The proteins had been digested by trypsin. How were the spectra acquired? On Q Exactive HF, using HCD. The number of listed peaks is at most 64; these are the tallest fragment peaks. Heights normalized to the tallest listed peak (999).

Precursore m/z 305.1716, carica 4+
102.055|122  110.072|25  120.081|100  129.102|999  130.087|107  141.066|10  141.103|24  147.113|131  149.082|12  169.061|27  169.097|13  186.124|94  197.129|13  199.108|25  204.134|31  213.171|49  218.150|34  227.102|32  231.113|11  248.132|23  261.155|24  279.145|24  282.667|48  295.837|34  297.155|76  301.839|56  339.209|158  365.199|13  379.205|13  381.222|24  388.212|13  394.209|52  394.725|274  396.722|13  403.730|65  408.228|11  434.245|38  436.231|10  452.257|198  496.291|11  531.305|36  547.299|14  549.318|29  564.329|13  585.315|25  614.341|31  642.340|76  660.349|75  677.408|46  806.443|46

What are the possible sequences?
EGKPELRFGGK - confident

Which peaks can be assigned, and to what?
129.102: y1-H2O | 394.725: y7-H2O^2 | 452.257: y8^2 | 339.209: y6^2 | 147.113: y1 | 102.055: a1 | 130.087: y1-NH3 | 120.081: imm(F) | 186.124: y2-H2O | 297.155: b3-H2O | 403.730: y7^2 | 301.839: y8^3 | 394.209: b4-H2O | 282.667: y5^2 | 677.408: y6 | 806.443: y7 | 227.102: int. PE | 204.134: y2 | 169.061: b2-H2O | 199.108: int. PE-CO | 261.155: y3 | 547.299: y5-NH3 | 564.329: y5 | 396.722: b7-H2O^2 | 149.082: b3-H2O^2 | 408.228: y4 | 496.291: int. PELR

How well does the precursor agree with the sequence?
theoretical_mz=305.1714; error=+0.7 ppm.

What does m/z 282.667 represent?
m/z: 282.667 | Ion: y5^2 | Description: the last 5 residues (RFGGK), charge 2+